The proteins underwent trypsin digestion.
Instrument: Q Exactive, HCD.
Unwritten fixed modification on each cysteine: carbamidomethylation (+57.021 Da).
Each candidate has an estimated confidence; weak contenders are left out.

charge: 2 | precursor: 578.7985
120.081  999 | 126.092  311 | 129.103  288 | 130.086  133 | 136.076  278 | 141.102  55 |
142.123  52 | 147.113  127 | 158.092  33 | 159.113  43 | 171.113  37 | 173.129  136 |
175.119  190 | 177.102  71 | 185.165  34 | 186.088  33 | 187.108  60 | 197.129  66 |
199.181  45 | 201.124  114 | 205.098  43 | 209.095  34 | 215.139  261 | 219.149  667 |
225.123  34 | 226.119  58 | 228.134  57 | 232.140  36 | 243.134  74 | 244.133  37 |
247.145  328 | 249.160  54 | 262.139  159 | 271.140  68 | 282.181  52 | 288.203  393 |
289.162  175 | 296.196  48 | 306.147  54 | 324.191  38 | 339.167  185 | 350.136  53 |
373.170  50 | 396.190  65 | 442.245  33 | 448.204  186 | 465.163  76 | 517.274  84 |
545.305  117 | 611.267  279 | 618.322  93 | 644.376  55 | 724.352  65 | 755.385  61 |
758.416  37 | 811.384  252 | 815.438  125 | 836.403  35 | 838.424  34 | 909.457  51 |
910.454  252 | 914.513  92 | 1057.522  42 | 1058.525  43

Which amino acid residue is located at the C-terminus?
Lysine (K).

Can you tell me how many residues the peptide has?
10 residues.

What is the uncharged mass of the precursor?
In daltons, 1155.582, from (m/z − 1.00728) × 2.

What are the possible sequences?
- VFVSIYGEDK	very strong

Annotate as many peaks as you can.
y1	147.11
y2	262.14
y4	448.20
y5	611.27
y6	724.35
y7	811.38
y8	910.45
y9	1057.52
b2	247.15
y1-H2O	129.10
y1-NH3	130.09
y2-H2O	244.13
y3-H2O	373.17
a2	219.15
internal VS-CO	159.11
internal SI-CO	173.13
internal VS	187.11
internal SI	201.12
internal YGE	350.14
internal YGED	465.16
immonium F	120.08
immonium Y	136.08
y9 M+1	1058.53

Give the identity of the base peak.
At m/z 120.081 the ion is immonium F, which denotes the immonium ion of phenylalanine.

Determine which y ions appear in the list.
y1, y2, y4, y5, y6, y7, y8 and y9.